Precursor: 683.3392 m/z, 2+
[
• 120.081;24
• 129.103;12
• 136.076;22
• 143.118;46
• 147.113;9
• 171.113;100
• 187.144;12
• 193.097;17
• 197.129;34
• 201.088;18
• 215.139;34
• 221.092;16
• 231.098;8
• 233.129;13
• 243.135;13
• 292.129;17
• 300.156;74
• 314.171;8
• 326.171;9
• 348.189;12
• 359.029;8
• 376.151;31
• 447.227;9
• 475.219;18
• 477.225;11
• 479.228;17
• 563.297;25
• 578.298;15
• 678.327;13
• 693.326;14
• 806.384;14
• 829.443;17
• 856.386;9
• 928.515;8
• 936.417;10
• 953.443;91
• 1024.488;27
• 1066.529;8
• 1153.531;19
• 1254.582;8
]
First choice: VAELPYDVMNSK
Certainty: confident
Next best: none in contention
Explained intensity: 66%
Bond coverage: 9 of 11
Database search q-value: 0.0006
Matched peaks:
* 147.113 = y1
* 348.189 = y3
* 479.228 = y4
* 578.298 = y5
* 693.326 = y6
* 856.386 = y7
* 953.443 = y8
* 477.225 = y8^2
* 1066.529 = y9
* 171.113 = b2
* 300.156 = b3
* 129.103 = y1-H2O
* 936.417 = y8-NH3
* 143.118 = a2
* 201.088 = int(AE)
* 215.139 = int(EL-CO)
* 243.135 = int(EL)
* 314.171 = int(AEL)
* 376.151 = int(PYD)
* 475.219 = int(PYDV)
* 136.076 = immonium Y

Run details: Conditions of this sample: organism: Clostridium kluyveri-dominated enrichment culture; material: cell pellet; medium: mineral medium. The digest was prepared with trypsin. For these measurements the instrument was Q Exactive and fragmentation was done by HCD.